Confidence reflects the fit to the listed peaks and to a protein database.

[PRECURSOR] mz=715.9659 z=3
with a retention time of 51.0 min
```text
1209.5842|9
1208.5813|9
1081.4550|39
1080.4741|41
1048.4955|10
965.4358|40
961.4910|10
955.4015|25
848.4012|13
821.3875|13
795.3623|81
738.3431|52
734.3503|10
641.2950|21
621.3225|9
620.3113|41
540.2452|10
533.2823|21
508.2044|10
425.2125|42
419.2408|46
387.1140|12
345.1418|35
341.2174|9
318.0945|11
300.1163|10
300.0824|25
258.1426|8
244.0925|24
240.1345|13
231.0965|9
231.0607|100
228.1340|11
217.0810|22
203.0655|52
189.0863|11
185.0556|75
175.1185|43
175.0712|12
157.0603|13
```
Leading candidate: DDSSSSTEEKDGSSNSNPFR, probability 99%
PTMs: none
Chemical formula: C83H128N26O41
Calculated monoisotopic mass: 2144.8730 Da
Mass error: +1.3 ppm
Explained intensity: 51%
Bond coverage: 11 of 19
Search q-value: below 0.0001
Taxon: Glycine max
Assigned peaks: {"b2": 231.06, "a2": 203.07, "y3": 419.24, "y1": 175.12, "y10": 1080.47, "y5": 620.31, "y9": 965.44, "b3-H2O": 300.08, "y4": 533.28, "int(EK-H2O)": 240.13, "y7": 821.39, "int(SS-H2O)": 157.06, "b4-H2O": 387.11, "int(SS)": 175.07, "b3": 318.09, "int(ST)": 189.09, "y6": 734.35, "y11 isotope": 1209.58, "y11": 1208.58, "int(TE)": 231.10, "int(EK)": 258.14}

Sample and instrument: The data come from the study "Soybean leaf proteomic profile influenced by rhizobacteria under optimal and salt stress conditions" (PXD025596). Source organism: Glycine max. The sample: material: leaf; setting: growth chamber, vermiculite; time: 28 days after planting. Enzymatic digestion was performed using trypsin. Recorded on Q Exactive HF.